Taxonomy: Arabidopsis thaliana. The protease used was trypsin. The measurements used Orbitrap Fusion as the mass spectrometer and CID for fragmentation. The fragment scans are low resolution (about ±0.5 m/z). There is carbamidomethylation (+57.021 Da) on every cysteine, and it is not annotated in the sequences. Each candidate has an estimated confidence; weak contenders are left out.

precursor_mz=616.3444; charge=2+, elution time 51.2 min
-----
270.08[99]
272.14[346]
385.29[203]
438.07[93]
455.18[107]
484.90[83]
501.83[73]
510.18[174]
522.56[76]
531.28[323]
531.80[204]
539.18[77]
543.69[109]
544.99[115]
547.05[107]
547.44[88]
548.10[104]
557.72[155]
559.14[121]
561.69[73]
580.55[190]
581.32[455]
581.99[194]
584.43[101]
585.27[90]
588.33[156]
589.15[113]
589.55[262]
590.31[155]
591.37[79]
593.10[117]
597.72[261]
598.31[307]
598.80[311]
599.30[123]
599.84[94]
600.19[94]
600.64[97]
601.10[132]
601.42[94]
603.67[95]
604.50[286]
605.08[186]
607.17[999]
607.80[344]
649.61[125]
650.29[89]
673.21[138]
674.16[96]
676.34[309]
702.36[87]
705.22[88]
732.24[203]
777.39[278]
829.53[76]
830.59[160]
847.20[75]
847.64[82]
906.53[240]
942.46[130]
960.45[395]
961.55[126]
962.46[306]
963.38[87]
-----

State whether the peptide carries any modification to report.
Nope.

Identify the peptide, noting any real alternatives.
GLVGQTSGFLPR
Certainty: very high

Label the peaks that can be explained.
272.14 y2, 385.29 y3, 676.34 y6, 777.39 y7, 962.46 y9, 531.28 y10(2+), 270.08 b3, 455.18 b5, 960.45 b10, 539.18 b6-NH3, 829.53 b9-H2O, 942.46 b10-H2O, 607.17 precursor-H2O(2+), 961.55 b10 13C, 963.38 y9 13C

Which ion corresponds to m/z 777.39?
mz=777.39; ion=y7; description=the last 7 residues (TSGFLPR), charge 1+

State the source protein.
Peroxisomal ATPase PEX6 (PEX6, Q8RY16), residues 566 to 577 (shared; other genes: 1).

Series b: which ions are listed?
b3, b5 and b10.